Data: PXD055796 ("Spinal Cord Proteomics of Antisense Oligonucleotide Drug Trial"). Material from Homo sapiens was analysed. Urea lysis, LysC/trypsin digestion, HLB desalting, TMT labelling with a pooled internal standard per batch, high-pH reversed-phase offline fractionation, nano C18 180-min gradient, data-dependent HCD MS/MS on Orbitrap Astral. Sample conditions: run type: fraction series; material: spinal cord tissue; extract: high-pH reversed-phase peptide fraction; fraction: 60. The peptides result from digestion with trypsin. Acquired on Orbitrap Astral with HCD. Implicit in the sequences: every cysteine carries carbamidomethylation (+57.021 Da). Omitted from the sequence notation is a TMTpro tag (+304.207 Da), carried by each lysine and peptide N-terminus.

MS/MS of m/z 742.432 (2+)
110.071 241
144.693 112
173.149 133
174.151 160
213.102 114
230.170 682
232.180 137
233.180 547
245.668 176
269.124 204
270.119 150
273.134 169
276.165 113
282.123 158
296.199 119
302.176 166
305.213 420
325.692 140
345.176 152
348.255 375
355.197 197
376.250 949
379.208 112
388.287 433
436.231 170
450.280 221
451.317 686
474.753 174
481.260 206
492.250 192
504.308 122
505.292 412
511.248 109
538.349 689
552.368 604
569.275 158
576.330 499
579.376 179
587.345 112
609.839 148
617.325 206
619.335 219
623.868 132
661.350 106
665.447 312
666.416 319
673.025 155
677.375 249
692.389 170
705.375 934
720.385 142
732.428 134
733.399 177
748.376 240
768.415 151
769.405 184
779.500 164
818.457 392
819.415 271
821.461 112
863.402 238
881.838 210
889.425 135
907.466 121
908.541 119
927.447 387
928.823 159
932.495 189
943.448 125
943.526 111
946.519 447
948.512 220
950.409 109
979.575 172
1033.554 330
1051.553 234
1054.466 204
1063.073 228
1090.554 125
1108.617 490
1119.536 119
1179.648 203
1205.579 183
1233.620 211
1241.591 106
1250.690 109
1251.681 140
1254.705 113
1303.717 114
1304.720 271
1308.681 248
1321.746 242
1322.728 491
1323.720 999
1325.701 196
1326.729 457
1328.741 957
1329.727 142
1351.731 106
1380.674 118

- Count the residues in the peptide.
  The peptide is 8 residues long.

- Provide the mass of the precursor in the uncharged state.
  Applying (m/z − 1.00728) × 2 yields 1482.849 Da.

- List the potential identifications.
  AEAELQSK (high)

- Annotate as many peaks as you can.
  y1	451.317
y2	538.349
y3	666.416
y4	779.500
y5	908.541
y6	979.575
y7	1108.617
b1	376.250
b2	505.292
b3	576.330
b4	705.375
b5	818.457
b6	946.519
b7	1033.554
a1	348.255
a4	677.375
whole tag	305.213